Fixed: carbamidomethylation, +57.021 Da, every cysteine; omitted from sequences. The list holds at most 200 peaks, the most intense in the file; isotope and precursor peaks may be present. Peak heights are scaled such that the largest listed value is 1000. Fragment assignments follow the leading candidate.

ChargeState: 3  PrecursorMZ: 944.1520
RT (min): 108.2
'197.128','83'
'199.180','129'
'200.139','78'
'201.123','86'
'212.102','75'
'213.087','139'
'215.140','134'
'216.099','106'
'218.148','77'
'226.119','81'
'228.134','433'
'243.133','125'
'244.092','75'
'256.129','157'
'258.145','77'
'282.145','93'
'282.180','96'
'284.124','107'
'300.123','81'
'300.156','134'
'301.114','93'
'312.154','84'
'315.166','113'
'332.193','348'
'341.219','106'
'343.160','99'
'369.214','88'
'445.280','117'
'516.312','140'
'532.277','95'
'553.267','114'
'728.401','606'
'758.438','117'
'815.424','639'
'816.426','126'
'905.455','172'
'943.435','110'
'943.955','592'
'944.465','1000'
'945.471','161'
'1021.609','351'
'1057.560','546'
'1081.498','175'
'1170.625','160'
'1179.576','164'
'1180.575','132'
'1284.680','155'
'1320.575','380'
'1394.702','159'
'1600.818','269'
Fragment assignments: 218.148 -> y2 +AK, 332.193 -> y3 +N, 445.280 -> y4 +L, 516.312 -> y5 +A, 728.401 -> y7 +PD, 815.424 -> y8 +S, 1057.560 -> y10 +LE, 1170.625 -> y11 +L, 1284.680 -> y12 +N, 215.140 -> b2 +IT, 532.277 -> b5 +GM[+15.9949]L, 905.455 -> b8 +LEM, 1320.575 -> b12, 200.139 -> y2-H2O, 201.123 -> y2-NH3, 315.166 -> y3-NH3, 197.128 -> b2-H2O, 213.087 -> int. PD, 228.134 -> int. LN, 243.133 -> int. LE, 282.145 -> int. GEL-H2O, 284.124 -> int. PDA, 300.156 -> int. GEL, 301.114 -> int. NGE, 341.219 -> int. LLN, 816.426 -> y8 13C
Possible sequences:
- ITGM[+15.9949]LLEMDNGELLNLLESPDALNAK 85%
Modifications: oxidation on M4
Elemental formula: C121H204N30O43S2
Theoretical neutral mass: 2829.4140 Da
From protein: Polyadenylate-binding protein (PANT1444_LOCUS11531, A0A7S0ETD6)
Location: 521-546
Measured neutral mass: 2829.434 Da

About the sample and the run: Sample source (organism): Phaeocystis antarctica. Proteins were digested with trypsin. What were the spectra measured on? Q Exactive.